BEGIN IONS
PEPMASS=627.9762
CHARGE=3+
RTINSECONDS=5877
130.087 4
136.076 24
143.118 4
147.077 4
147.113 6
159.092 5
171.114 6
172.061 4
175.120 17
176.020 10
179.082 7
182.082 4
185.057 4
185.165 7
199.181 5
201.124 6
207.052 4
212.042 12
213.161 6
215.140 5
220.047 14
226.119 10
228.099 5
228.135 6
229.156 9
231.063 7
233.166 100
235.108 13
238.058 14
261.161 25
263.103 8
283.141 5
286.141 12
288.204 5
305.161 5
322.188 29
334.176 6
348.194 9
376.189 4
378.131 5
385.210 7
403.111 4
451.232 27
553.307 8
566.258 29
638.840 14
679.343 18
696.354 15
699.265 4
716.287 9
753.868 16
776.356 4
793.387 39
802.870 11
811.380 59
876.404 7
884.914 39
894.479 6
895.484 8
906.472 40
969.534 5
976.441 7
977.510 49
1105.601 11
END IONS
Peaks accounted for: 175.120 [y1]; 226.119 [y3 2+]; 228.135 [int LN]; 231.063 [int DD]; 233.166 [a2]; 235.108 [int FD-CO]; 261.161 [b2]; 263.103 [int FD]; 305.161 [y2-NH3]; 322.188 [y2]; 348.194 [a3]; 376.189 [b3]; 378.131 [int FDD]; 403.111 [int DDDG]; 451.232 [y3]; 553.307 [y9 2+]; 566.258 [y4]; 638.840 [y11 2+]; 679.343 [y5]; 696.354 [y12 2+]; 753.868 [y13 2+]; 776.356 [y6-NH3]; 793.387 [y6]; 802.870 [y14-NH3 2+]; 811.380 [y14 2+]; 876.404 [y15-NH3 2+]; 884.914 [y15 2+]; 906.472 [y7]; 976.441 [b9]; 977.510 [y8]; 1105.601 [y9]
Assignment: IFDDDGNKALNIDEFR - confident, 99%
Modified residues: none
Chemical formula: C82H124N22O29
Theoretical neutral mass: 1880.8905 Da
Explained intensity: 73%
Protein's organism: Nematostella vectensis
Neutral mass: 1880.907 Da
Residues whose order the peaks leave open: G6-N7

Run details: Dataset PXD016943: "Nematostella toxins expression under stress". Derived from Nematostella vectensis. Recorded for this sample: material: whole polyps (3 females pooled); strain: North Carolina population; treatment: control (20 °C, normal conditions). The proteins underwent trypsin digestion. Which instrument and fragmentation? Q Exactive and HCD.